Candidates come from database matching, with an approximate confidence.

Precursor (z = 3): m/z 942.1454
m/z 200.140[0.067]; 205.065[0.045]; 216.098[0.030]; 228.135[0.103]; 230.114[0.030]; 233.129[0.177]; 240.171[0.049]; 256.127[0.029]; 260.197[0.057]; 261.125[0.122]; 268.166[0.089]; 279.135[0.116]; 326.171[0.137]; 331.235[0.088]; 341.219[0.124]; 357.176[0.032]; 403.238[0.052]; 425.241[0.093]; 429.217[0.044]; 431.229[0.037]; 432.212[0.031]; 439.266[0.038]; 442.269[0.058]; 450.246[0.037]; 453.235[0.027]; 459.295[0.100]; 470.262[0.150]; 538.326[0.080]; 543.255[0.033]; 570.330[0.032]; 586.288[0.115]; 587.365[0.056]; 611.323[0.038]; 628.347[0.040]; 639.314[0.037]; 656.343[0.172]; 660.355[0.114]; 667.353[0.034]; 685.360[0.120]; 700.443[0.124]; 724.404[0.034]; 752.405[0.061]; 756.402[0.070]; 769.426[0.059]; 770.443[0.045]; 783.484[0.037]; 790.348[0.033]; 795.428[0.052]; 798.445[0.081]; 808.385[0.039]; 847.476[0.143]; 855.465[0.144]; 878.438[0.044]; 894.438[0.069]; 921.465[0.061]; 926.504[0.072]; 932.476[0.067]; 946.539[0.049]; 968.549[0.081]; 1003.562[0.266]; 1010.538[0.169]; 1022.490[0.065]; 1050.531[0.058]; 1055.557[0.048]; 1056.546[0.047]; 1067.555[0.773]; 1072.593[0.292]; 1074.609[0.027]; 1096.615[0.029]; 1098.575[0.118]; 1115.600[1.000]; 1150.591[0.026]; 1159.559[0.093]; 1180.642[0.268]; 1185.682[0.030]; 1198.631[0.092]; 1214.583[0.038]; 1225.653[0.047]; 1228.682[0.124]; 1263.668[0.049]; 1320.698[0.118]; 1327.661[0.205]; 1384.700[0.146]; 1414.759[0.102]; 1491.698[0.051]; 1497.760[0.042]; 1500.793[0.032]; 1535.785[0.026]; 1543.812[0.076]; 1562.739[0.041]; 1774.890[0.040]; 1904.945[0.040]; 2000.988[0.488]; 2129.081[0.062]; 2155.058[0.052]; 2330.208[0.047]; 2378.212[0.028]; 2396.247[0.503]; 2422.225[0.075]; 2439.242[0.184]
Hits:
* VAPYPLDVLGAESQGM[+15.9949]IGYM[+15.9949]LQQALK - 99%
Chemical formula: C126H202N30O39S2 | Mass error: -1.5 ppm | Backbone bonds with an ion: 17 of 25 | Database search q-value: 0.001 | Precursor neutral mass: 2823.414 Da | Stretches of unproven order: V1-P3, P5-D7, G10-A11, S13-Q14, L21-Q22, L25-K26
Ion assignments: 1067.555 is y9, 1180.642 is y10, 1003.562 is y9-CH4SO, 1010.538 is y8, 1384.700 is y12, 855.465 is b8, 847.476 is y7, 326.171 is internal PLD, 341.219 is internal VLGA, 700.443 is y6, 685.360 is internal PYPLDV, 1320.698 is y12-CH4SO, 586.288 is internal PYPLD, 459.295 is y4, 425.241 is internal PLDV, 268.166 is b3, 331.235 is y3, 968.549 is b9, 538.326 is internal PLDVL, 756.402 is b7, 442.269 is y4-NH3, 1050.531 is y9-NH3, 260.197 is y2, 403.238 is a4, 240.171 is a3, 946.539 is y8-CH4SO, 1225.653 is b12, 2330.208 is y22-CH4SO, 429.217 is internal APYP, 1497.760 is b15, 431.229 is b4, 570.330 is y5-NH3, 1096.615 is b11, 1535.785 is y14-CH4SO

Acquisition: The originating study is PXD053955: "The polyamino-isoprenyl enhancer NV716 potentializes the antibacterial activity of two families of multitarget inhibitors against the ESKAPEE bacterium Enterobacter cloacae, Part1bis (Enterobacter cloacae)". The sample was taken from Enterobacter cloacae. Recorded for this sample: strain: ATCC 23355; material: cell lysate; extract: streptavidin enrichment of click-labelled proteins. The enzyme used for digestion was trypsin. The measurements were made on Q Exactive Plus. The software merged each recognised isotope cluster into one peak at charge 1.